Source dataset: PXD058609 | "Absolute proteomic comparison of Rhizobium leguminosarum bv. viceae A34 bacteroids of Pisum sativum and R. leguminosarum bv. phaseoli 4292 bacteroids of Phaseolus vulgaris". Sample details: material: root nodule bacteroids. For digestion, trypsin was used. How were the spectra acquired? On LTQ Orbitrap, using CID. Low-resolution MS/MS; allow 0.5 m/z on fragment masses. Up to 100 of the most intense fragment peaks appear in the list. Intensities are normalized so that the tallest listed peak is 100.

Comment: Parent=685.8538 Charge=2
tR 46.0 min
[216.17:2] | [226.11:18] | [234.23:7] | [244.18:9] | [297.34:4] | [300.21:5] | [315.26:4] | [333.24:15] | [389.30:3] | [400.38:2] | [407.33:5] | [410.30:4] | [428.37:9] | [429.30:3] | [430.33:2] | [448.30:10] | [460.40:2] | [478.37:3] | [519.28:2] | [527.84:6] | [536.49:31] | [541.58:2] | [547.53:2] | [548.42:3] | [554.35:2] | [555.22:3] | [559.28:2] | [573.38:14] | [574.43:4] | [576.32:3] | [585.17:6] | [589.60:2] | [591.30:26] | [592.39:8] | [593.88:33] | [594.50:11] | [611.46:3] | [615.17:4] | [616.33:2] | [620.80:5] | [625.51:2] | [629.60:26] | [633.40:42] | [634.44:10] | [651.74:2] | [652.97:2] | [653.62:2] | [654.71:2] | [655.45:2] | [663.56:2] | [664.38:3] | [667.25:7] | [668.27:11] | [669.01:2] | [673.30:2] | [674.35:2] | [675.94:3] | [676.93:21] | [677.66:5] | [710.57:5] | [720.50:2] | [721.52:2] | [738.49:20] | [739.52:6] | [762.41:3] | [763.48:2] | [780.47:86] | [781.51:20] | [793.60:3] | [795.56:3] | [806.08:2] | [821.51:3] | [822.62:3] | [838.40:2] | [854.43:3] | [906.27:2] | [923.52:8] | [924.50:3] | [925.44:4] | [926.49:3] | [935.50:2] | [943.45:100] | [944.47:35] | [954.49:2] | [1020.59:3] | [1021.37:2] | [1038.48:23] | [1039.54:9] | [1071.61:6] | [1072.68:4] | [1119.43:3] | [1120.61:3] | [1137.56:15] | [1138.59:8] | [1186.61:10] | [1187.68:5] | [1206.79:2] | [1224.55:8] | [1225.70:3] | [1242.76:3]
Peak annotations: 234.23 = y2 +SK; 333.24 = y3 +V; 448.30 = y4 +D; 576.32 = y5 +Q; 633.40 = y6 +G; 780.47 = y7 +F; 943.45 = y8 +Y; 1071.61 = y9 +K; 536.49 = y9^2; 1186.61 = y10 +D; 593.88 = y10^2; 629.60 = y11^2 +A; 300.21 = b3 +IAD; 428.37 = b4 +K; 591.30 = b5 +Y; 738.49 = b6 +F; 795.56 = b7 +G; 923.52 = b8 +Q; 1038.48 = b9 +D; 1137.56 = b10 +V; 1224.55 = b11 +S; 216.17 = y2-H2O; 315.26 = y3-H2O; 559.28 = y5-NH3; 762.41 = y7-H2O; 925.44 = y8-H2O; 410.30 = b4-H2O; 573.38 = b5-H2O; 720.50 = b6-H2O; 1020.59 = b9-H2O; 1120.61 = b10-NH3; 400.38 = a4; 676.93 = precursor-H2O^2; 429.30 = b4 isotope; 592.39 = b5 isotope; 634.44 = y6 isotope; 739.52 = b6 isotope; 781.51 = y7 isotope; 924.50 = b8 isotope; 944.47 = y8 isotope; 1039.54 = b9 isotope; 1072.68 = y9 isotope; 1138.59 = b10 isotope; 1187.68 = y10 isotope; 1225.70 = b11 isotope
Likeliest peptide: IADKYFGQDVSK (firm, 99%)
Mods: none; Formula: C62H95N15O20; Calculated monoisotopic mass: 1369.6878 Da; Intensity explained: 77%; Cleavages seen: 11 of 11; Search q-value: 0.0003